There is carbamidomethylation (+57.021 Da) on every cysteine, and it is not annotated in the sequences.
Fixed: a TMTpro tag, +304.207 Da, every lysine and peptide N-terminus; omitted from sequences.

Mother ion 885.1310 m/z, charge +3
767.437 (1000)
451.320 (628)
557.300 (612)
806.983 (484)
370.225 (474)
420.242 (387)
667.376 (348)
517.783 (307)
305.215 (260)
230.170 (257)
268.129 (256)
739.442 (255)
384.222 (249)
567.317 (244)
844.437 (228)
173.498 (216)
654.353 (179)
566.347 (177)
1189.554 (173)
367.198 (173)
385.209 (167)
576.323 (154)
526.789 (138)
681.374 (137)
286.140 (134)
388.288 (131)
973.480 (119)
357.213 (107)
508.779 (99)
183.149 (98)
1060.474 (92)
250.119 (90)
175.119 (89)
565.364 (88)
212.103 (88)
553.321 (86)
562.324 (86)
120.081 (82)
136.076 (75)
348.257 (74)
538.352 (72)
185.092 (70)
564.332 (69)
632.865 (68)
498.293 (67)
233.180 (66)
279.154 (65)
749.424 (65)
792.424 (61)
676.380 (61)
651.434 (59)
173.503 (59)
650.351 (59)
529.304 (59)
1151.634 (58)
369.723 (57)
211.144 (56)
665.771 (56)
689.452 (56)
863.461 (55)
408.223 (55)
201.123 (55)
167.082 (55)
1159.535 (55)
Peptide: DHPIPSTVISISEEYDDK - confident
Elemental formula: C105[13C]14H187N23[15N]4O40; Share of listed intensity explained: 67%; Backbone bonds with an ion: 14 of 17; Measured neutral mass: 2652.371 Da; Order taken from the database: P5-T7, S12-E13
Peak identities: 451.320: y1, 566.347: y2, 681.374: y3, 844.437: y4, 973.480: y5, 1189.554: y7, 420.242: b1, 557.300: b2, 279.154: b2²⁺, 654.353: b3, 767.437: b4, 384.222: b4²⁺, 526.789: b7²⁺, 1151.634: b8, 576.323: b8²⁺, 632.865: b9²⁺, 676.380: b10²⁺, 749.424: b4-H2O, 517.783: b7-H2O²⁺, 567.317: b8-H2O²⁺, 667.376: b10-H2O²⁺, 529.304: a2, 739.442: a4, 167.082: int PS-H2O, 183.149: int PI-CO, 185.092: int PS, 201.123: int TV, 211.144: int PI, 268.129: int PST-H2O, 286.140: int PST, 385.209: int PSTV, 498.293: int PSTVI, 136.076: Imm-Y, 305.215: tag ion

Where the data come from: Sample source (organism): Rattus norvegicus. Proteolysis was carried out with trypsin. The mass spectrometer used was Orbitrap Fusion, with HCD as the fragmentation method.